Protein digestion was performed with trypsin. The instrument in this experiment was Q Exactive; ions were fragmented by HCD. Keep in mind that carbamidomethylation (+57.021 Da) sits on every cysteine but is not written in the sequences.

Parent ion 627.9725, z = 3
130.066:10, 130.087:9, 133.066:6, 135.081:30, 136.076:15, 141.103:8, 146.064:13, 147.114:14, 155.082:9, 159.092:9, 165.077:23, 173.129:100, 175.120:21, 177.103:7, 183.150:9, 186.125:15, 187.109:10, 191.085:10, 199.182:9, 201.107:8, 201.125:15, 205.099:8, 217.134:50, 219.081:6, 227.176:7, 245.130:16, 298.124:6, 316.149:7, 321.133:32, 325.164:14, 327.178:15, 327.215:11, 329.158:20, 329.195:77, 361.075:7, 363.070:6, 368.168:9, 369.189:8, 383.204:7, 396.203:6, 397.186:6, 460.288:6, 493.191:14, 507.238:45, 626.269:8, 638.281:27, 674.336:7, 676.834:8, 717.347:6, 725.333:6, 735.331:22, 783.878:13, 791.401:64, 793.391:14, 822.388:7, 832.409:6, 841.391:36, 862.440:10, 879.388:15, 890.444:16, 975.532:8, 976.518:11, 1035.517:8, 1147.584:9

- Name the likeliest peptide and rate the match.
  SIDVDRGFLSGPMGSGMR
Confidence: 0.99
Also possible: none in contention

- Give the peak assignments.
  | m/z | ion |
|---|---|
| 173.129 | a2 |
| 175.120 | y1 |
| 201.125 | b2 |
| 316.149 | b3 |
| 329.158 | DRG internal |
| 368.168 | y7²⁺ |
| 507.238 | y5 |
| 638.281 | y6 |
| 676.834 | y13²⁺ |
| 725.333 | y14-H2O²⁺ |
| 735.331 | y7 |
| 783.878 | y15²⁺ |
| 841.391 | y16²⁺ |
| 879.388 | y9 |
| 890.444 | b8 |
| 1147.584 | b11 |

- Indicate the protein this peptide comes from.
  Myelin expression factor 2 (Myef2, Q8C854), residues 489 to 506.

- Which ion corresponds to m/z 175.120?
  It is y1 at m/z 175.120: the last residue (R), charge 1+.

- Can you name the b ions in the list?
  b2, b3, b8 and b11.

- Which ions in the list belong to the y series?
  y1, y5, y6, y7, y9, y13, y15 and y16.